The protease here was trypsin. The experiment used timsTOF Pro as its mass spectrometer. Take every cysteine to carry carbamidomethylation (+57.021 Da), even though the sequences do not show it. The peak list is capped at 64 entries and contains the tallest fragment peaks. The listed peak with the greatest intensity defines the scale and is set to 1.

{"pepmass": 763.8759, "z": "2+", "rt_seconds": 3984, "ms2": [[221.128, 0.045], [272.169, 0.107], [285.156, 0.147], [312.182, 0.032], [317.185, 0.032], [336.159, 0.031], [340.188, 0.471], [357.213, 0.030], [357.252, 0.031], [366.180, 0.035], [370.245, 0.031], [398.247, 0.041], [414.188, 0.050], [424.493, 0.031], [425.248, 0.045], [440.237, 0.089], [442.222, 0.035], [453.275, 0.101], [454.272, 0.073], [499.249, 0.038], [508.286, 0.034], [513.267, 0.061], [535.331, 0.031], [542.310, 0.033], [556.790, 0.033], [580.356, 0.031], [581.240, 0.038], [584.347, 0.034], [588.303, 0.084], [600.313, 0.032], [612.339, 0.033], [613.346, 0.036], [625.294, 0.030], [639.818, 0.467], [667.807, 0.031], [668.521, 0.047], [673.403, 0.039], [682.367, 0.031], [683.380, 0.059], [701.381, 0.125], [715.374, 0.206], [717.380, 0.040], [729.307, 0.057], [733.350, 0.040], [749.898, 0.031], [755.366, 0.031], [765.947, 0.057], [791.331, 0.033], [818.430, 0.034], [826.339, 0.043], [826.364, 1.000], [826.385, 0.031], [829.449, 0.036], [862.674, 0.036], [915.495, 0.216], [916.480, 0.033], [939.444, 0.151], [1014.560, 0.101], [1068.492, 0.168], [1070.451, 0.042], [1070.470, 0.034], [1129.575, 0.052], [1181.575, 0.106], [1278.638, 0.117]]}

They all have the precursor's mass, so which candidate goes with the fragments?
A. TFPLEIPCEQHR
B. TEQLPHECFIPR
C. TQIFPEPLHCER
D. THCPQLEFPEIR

Answer: A, TFPLEIPCEQHR. Per candidate, the matched b and y ions number 11 for A, 1 for B, 0 for C and 0 for D.

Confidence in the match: 99%
Interpreted peaks: 826.364 [y6], 340.188 [int(PLE)], 639.818 [y10(2+)], 1068.492 [y8], 939.444 [y7], 701.381 [b6], 1278.638 [y10], 1181.575 [y9], 453.275 [int(PLEI)], 440.237 [y3], 588.303 [b5], 683.380 [b6-H2O], 729.307 [y5], 221.128 [a2], 312.182 [y2], 667.807 [b11-H2O(2+)], 755.366 [precursor-NH3(2+)]